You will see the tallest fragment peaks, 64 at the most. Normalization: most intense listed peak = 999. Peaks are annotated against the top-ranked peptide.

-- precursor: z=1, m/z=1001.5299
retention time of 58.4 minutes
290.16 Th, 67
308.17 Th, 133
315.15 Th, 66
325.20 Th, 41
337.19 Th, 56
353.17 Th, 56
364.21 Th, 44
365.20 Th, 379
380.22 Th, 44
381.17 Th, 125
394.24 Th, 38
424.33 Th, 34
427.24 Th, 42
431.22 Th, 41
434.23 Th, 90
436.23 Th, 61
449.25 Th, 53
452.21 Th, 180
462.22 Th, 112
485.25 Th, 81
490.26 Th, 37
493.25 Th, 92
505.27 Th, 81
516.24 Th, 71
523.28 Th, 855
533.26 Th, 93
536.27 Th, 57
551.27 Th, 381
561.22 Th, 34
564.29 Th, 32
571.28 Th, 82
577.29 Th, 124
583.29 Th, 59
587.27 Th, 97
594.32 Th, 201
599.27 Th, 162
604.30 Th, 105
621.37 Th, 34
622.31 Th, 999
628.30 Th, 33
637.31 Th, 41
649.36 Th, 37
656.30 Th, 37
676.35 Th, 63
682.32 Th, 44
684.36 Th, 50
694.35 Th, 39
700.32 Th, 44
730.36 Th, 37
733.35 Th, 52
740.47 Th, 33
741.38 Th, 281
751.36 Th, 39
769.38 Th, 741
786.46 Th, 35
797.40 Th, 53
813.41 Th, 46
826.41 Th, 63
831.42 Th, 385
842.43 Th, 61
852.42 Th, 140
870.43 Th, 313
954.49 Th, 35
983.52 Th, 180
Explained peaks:
308.17 b3
315.15 internal-GWA
365.20 b4
380.22 y3
381.17 internal-HGW
452.21 internal-HGWA
523.28 a5
533.26 b5-H2O
551.27 b5
594.32 a6
604.30 b6-H2O
622.31 b6
676.35 y6-H2O
694.35 y6
741.38 a7
751.36 b7-H2O
769.38 b7
813.41 y7-H2O
831.42 y7
842.43 a8
852.42 b8-H2O
870.43 b8
983.52 prec-H2O
Candidate sequences:
- GLHGWAFTL, near certain, 99%
Modified residues: none | Calculated monoisotopic mass: 1000.5131 Da | Matched intensity: 71% | Bond coverage: 7 of 8 | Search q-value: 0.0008 | Species: Homo sapiens | Observed mass: 1000.523 Da | Residues the ladder does not order: G1-L2

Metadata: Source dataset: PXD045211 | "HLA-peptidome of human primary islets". Taxon: Homo sapiens. Conditions of this sample: material: pancreatic islets; clinical group: non-diabetic donor; treatment: none (untreated); extract: HLA class I-bound peptides (W6/32 immunoprecipitation). Protease: none. Spectra from timsTOF SCP.